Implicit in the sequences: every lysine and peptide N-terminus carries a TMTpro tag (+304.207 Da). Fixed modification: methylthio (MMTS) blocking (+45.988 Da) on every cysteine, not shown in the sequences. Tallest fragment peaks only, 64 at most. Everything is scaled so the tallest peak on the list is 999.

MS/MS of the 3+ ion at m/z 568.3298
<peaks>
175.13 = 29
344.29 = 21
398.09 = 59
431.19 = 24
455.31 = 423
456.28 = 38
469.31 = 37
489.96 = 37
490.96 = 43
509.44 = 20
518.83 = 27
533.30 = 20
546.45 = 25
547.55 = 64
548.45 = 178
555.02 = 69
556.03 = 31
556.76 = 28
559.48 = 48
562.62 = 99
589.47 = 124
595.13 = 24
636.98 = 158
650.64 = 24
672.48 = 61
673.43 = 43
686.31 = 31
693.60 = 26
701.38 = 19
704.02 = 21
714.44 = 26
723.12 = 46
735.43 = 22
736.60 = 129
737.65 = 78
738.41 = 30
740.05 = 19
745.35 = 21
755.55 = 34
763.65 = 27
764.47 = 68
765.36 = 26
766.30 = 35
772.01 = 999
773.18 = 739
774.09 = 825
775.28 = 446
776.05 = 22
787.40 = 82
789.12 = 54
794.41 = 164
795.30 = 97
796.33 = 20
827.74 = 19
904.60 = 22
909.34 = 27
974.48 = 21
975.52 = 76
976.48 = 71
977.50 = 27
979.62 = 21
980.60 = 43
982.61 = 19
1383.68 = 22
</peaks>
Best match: GKDSLYAQGR
Assignment confidence: confident
Modifications: only the fixed ones
Chemical formula: C62[13C]14H125N17[15N]4O22
Share of listed intensity explained: 18%
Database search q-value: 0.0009
From protein: Ribosomal protein eL42-like (RPL36AL, Q969Q0)
Protein positions: 29-38
Protein's organism: Homo sapiens
Residues the ladder does not order: G1-Y6
Fragment annotation:
- 455.31: y8++ or b3++
- 794.41: y7+ or b2+
- 636.98: b6++
- 736.60: b8++
- 562.62: parent-H2O+++
- 672.48: b7++
- 175.13: y1+
- 431.19: y4+
- 979.62: b4-NH3+

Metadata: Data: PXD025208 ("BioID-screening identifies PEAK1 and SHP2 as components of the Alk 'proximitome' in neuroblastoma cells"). The sample analysed here came from Homo sapiens. Sample conditions: strain: neuroblastoma cell line expressing inducible ALK-BirA*; material: cells; extract: streptavidin pull-down of biotinylated proteins. Protein digestion was performed with trypsin. Measured on Orbitrap Fusion Lumos (CID). The fragment scans are low resolution (about ±0.5 m/z).